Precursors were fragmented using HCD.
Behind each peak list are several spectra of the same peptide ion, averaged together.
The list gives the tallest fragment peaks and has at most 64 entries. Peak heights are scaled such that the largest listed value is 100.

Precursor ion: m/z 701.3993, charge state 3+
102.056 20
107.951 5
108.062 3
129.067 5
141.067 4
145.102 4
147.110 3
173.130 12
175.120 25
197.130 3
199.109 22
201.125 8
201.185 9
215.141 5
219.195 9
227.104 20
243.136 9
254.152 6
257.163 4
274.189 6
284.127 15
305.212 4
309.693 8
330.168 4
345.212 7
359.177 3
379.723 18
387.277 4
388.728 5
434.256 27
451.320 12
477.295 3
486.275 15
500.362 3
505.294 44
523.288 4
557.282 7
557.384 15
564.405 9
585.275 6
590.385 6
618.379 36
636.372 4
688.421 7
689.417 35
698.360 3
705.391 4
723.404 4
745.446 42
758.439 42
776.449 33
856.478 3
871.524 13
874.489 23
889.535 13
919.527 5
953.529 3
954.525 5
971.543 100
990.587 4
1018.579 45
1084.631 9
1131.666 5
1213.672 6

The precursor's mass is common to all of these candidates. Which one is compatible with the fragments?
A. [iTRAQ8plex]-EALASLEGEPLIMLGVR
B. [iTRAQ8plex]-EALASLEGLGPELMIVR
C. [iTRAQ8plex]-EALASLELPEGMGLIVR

Choose C, [iTRAQ8plex]-EALASLELPEGMGLIVR. Matching the b and y ions to the spectrum gives 12 for A, 12 for B and 20 for C.

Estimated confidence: 0.99
Peak annotations: 102.06 [imm E]; 173.13 [internal SL-CO]; 175.12 [y1]; 199.11 [internal PE-CO]; 201.13 [internal SL]; 215.14 [internal LE-CO]; 227.10 [internal PE]; 243.14 [internal LE]; 257.16 [y2-NH3]; 274.19 [y2]; 284.13 [internal PEG]; 305.21 [intact tag]; 330.17 [internal SLE]; 359.18 [internal GMGL]; 387.28 [y3]; 434.26 [b1]; 477.30 [a2]; 486.28 [y9++]; 500.36 [y4]; 505.29 [b2]; 557.38 [y5]; 585.28 [internal PEGMGL]; 590.39 [a3]; 618.38 [b3]; 688.42 [y6]; 689.42 [b4]; 745.45 [y7]; 758.44 [b5-H2O]; 776.45 [b5]; 856.48 [y8-H2O]; 871.52 [b6-H2O]; 874.49 [y8]; 889.54 [b6]; 953.53 [y9-H2O]; 954.53 [y9-NH3]; 971.54 [y9]; 990.59 [a7]; 1018.58 [b7]; 1084.63 [y10]; 1131.67 [b8]; 1213.67 [y11]